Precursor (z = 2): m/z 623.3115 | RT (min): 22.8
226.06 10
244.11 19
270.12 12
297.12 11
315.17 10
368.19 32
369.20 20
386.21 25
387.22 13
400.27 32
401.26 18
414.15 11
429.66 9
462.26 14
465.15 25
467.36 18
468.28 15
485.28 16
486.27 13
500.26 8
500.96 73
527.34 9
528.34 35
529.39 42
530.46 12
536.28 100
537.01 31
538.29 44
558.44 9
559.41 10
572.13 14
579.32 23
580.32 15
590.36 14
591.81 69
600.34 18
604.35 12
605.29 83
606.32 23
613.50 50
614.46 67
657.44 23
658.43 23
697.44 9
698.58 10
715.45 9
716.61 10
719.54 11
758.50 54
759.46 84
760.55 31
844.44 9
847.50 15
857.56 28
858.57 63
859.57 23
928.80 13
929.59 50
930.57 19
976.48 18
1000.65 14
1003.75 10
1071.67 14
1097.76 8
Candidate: AVVEQEQSAER [0.90]
Molecular formula: C50H84N16O21
Calculated monoisotopic mass: 1244.5997 Da
Matched intensity: 13%
Measured neutral mass: 1244.608 Da
Ion assignments:
m/z 462.26: y4
m/z 590.36: y5
m/z 847.50: y7
m/z 976.48: y8
m/z 538.29: y9^2
m/z 270.12: b3
m/z 527.34: b5
m/z 1071.67: b10
m/z 614.46: precursor-18^2

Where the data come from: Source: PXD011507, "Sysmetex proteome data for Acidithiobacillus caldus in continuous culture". The material is from Acidithiobacillus caldus. Recorded for this sample: strain: DSM 8584; genome: GCF_000175575.2; setting: axenic continuous culture, 38 °C; medium: Mackintosh basal salt medium with 5 mM potassium tetrathionate, pH 2.0. The peptides result from digestion with trypsin. Tandem mass spectra were obtained on LTQ Orbitrap Elite by means of CID fragmentation. Low-resolution MS/MS; allow 0.5 m/z on fragment masses.